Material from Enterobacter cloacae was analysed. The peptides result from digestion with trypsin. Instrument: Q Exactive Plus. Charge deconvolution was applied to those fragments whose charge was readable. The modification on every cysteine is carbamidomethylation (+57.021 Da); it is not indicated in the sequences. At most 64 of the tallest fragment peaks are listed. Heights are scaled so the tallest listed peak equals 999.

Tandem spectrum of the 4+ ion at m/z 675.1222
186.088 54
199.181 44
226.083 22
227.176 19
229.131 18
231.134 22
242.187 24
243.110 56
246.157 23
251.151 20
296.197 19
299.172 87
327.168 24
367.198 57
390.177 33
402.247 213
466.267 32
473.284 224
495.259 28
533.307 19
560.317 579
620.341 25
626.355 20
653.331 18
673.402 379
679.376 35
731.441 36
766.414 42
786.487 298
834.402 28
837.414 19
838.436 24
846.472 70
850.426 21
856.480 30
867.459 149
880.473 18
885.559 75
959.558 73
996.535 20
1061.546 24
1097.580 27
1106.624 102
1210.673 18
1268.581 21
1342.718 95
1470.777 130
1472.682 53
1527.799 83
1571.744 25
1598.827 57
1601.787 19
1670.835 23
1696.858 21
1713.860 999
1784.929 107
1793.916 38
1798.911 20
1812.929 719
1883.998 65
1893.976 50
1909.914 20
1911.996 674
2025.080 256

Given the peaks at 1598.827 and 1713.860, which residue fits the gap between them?
gap=115.033; residue=aspartate (D); residue mass=115.027

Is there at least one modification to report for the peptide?
No modifications to list.

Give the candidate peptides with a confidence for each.
IKGFSGEDARPALQGADVVLISAGVAR - very high

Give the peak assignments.
186.088 -> internal QG, 199.181 -> internal LI-CO, 227.176 -> internal LI, 229.131 -> y2-NH3, 242.187 -> b2, 246.157 -> y2, 299.172 -> internal LQG, 402.247 -> y4, 473.284 -> y5, 533.307 -> b5, 560.317 -> y6, 673.402 -> y7, 786.487 -> y8, 834.402 -> b8, 885.559 -> y9, 1061.546 -> b10, 1210.673 -> y13-NH3, 1342.718 -> b13, 1470.777 -> b14, 1527.799 -> b15, 1598.827 -> b16, 1713.860 -> b17, 1784.929 -> a18, 1812.929 -> b18, 1883.998 -> a19, 1893.976 -> b19-H2O, 1911.996 -> b19, 2025.080 -> b20

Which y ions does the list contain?
y2, y4, y5, y6, y7, y8 and y9.